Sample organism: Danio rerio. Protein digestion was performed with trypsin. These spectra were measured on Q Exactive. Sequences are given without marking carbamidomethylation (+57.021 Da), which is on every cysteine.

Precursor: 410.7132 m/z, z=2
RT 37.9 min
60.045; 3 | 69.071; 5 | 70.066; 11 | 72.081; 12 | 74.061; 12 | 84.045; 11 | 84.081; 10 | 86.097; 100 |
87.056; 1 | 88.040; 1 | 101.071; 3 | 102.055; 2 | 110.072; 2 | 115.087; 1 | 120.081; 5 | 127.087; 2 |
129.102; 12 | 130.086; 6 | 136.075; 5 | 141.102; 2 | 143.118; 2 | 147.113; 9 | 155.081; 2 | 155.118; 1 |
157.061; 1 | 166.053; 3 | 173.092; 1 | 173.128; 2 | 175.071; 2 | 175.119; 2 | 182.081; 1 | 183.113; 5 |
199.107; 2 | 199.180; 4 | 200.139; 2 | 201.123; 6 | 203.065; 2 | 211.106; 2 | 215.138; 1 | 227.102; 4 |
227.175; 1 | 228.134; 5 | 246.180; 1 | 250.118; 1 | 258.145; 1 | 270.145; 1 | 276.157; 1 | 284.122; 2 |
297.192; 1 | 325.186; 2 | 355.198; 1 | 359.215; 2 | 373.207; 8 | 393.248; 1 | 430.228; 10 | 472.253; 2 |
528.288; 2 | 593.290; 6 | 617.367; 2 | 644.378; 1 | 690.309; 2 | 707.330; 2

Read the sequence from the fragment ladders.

Precursor at m/z 410.7132 and 2+, hence neutral mass 819.412 Da.

y series, reading in from the C-terminus, initial value water plus a proton (19.018):
y1 147.113: +128.095 = K
y2 276.157: +129.044 = E
y3 373.207: +97.050 = P
y4 430.228: +57.021 = G
y5 593.290: +163.062 = Y
y6 707.330: +114.040 = N
MH+ exceeds the last y ion by 113.09, corresponding to L/I

The peptide in the match is INYGPEK, at 819.413 Da by calculation. Note that the steps do not separate L from I.

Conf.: 99%
Fragment assignments:
- 70.066: imm(P)
- 84.045: imm(E-H2O)
- 84.081: imm(K-NH3)
- 86.097: imm(L/I)
- 87.056: imm(N)
- 102.055: imm(E)
- 127.087: internal GP-CO
- 129.102: y1-H2O
- 130.086: y1-NH3
- 136.075: imm(Y)
- 147.113: y1
- 155.081: internal GP
- 199.107: internal PE-CO
- 200.139: a2
- 211.106: b2-NH3
- 227.102: internal PE
- 228.134: b2
- 258.145: y2-H2O
- 276.157: y2
- 284.122: internal GPE
- 355.198: y3-H2O
- 373.207: y3
- 430.228: y4
- 593.290: y5
- 690.309: y6-NH3
- 707.330: y6